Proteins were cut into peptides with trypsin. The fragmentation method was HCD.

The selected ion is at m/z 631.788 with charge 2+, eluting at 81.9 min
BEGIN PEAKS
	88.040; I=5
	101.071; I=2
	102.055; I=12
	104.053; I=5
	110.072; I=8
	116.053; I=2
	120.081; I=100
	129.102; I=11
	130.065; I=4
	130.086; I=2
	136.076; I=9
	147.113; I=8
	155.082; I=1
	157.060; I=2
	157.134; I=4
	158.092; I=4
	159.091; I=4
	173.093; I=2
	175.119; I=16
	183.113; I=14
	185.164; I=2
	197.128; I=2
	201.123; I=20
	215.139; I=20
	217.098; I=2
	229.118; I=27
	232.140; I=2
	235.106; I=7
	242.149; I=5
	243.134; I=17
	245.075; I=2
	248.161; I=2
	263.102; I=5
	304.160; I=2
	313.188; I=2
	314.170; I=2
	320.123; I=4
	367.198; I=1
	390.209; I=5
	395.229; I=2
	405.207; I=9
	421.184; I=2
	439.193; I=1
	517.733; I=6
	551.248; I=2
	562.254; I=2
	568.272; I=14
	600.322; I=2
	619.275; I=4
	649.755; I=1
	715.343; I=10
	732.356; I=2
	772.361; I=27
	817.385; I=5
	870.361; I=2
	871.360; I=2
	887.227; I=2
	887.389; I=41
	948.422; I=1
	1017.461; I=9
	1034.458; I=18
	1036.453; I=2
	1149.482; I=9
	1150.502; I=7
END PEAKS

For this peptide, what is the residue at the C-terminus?
Arginine, written R.

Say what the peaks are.
y1 (175.119), y2 (304.160), y3 (405.207), y4 (568.272), y5 (715.343), y6 (772.361), y7 (887.389), y8 (1034.458), y8²⁺ (517.733), y9 (1149.482), b2 (229.118), y1-NH3 (158.092), y4-NH3 (551.248), y7-NH3 (870.361), a2 (201.123), internal DF-CO (235.106), internal DF (263.102), internal FN[+0.9840]G (320.123), Imm-D (88.040), Imm-E (102.055), Imm-F (120.081), Imm-Y (136.076), y7-NH3 isotope (871.360)

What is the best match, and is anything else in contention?
LDFN[+0.9840]GFYTER
Assignment confidence: secure